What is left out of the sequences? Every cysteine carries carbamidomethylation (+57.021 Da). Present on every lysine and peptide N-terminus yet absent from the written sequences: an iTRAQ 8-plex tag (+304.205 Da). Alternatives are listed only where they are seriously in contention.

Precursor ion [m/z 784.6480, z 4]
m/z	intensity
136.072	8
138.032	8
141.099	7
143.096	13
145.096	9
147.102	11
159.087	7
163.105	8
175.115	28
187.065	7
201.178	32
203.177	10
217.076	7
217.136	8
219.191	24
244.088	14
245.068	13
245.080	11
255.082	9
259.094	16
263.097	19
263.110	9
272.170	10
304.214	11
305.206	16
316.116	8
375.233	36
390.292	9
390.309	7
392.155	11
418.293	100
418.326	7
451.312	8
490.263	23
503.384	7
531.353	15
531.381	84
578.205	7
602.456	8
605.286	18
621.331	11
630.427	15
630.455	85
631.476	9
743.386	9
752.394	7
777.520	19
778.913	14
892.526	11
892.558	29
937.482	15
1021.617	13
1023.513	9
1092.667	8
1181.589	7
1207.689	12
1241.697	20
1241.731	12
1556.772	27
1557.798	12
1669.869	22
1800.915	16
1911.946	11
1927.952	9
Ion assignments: 375.23 is y(3); 490.26 is y(4); 605.29 is y(5); 1241.70 is y(8); 621.33 is y(8)^2+; 743.39 is y(10)^2+; 1556.77 is y(11); 1669.87 is y(12); 1800.92 is y(13); 418.29 is b(1); 531.38 is b(2); 630.46 is b(3); 777.52 is b(4); 892.56 is b(5); 1911.95 is y(14)-NH3; 390.31 is a(1); 503.38 is a(2); 602.46 is a(3); 316.12 is internal DEA
Plausible peptides:
1. ILVFDEADQMLAEDGFKDDSLR - 0.99
Molecular formula: C124[13C]14H219N33[15N]2O45S
Precursor mass error: -13.6 ppm
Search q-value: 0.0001
Measured neutral mass: 3134.563 Da
Order taken from the database: E6-Q9, E13-D14, G15-K17, S20-R22

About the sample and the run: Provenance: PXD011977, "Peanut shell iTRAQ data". Species of origin: Arachis hypogaea. The protease here was trypsin. Run on TripleTOF 5600.